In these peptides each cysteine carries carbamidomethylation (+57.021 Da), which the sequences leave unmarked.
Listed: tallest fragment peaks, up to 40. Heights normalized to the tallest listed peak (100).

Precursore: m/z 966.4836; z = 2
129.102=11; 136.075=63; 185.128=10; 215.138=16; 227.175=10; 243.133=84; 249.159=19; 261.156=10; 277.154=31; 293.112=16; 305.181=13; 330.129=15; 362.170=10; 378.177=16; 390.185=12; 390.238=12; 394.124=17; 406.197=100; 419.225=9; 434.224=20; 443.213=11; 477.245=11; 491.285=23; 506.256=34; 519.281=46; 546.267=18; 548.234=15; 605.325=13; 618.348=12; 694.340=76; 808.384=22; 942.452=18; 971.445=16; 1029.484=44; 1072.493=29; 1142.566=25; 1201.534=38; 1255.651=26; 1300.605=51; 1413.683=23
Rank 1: IEYLIVETYNPYTADK (99%)
Calculated monoisotopic mass: 1930.9564 Da | Mass error: -1.9 ppm | Bonds covered: 10 of 15 | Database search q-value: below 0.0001 | Protein match: Isoleucine--tRNA ligase (ileS, A0AAD1BKA8) | Protein's organism: Prevotella intermedia | Observed mass: 1930.953 Da
Interpreted peaks: b(3) (406.197) | b(2) (243.133) | y(6) (694.340) | Imm-Y (136.075) | y(11) (1300.605) | b(4) (519.281) | y(10) (1201.534) | int(YL) (277.154) | y(9) (1072.493) | y(12) (1413.683) | a(4) (491.285) | y(7) (808.384) | y(4) (434.224) | int(YL-CO) (249.159) | a(2) (215.138) | int(EY) (293.112) | y(8) (971.445) | int(PYTAD) (548.234) | int(YLI) (390.238) | y(1)-H2O (129.102) | int(LI) (227.175) | int(PYT) (362.170)

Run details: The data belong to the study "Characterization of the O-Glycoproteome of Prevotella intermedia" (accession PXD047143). Sample source (organism): Prevotella intermedia ATCC 25611 = DSM 20706. Conditions of this sample: strain: ATCC 25611. Digestion: trypsin. Source instrument: Orbitrap Fusion Lumos.